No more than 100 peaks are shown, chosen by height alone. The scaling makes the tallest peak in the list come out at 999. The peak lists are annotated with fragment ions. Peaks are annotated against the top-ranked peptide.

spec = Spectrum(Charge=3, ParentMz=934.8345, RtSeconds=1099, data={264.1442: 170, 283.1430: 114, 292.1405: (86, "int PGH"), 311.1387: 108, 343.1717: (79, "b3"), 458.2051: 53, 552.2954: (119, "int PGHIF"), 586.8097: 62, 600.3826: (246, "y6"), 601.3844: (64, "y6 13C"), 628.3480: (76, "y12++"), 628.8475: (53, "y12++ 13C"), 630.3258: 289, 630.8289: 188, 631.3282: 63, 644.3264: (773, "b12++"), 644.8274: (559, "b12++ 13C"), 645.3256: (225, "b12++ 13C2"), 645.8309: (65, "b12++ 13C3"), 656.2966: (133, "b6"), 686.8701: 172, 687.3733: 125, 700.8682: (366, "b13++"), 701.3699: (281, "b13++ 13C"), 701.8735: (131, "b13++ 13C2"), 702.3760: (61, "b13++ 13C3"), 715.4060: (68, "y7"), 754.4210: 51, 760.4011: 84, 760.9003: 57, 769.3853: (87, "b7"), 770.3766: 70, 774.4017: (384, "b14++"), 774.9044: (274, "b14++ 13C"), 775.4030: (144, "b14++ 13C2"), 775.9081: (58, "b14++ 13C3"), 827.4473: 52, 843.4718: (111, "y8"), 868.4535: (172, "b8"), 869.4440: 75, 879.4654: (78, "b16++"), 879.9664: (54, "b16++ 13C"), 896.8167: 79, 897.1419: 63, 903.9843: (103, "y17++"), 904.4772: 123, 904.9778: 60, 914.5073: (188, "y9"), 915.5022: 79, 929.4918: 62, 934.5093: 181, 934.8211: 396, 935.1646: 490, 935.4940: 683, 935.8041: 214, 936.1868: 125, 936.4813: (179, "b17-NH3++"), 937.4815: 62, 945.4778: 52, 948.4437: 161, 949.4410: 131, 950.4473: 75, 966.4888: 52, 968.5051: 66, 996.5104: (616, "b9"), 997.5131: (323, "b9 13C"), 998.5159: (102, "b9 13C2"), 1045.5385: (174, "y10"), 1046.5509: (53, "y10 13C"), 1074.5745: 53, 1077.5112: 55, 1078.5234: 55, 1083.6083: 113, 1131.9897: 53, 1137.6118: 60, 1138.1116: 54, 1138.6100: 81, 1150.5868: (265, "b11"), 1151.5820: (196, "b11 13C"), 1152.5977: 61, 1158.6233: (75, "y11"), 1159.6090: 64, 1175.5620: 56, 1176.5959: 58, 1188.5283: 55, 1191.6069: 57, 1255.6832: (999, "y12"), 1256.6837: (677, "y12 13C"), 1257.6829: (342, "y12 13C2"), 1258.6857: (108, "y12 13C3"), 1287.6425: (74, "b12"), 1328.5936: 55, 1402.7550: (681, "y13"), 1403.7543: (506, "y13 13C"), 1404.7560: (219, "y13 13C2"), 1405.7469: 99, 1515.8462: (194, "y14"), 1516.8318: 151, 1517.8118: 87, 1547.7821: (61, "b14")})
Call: DARPTDIVQPGHIFPLMAQDGGVLVR
Est. probability: 0.90
Alternatives: none
PTMs: none; Formula: C124H200N36O36S; Monoisotopic mass: 2801.4647 Da; Precursor mass error: +6.1 ppm; Intensity explained: 64%; Backbone bonds with an ion: 15 of 25; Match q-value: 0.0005; Neutral mass: 2801.482 Da; Stretches of unproven order: D1-R3, P4-D6, P10-G11, G21-R26

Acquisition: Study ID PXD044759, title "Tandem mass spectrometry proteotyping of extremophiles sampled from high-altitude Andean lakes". The sample: organism: unclassified Chromatiaceae bacterium; strain: isolate SS13; material: cells. Protease for the digest: trypsin. The peptides were measured on Q Exactive HF.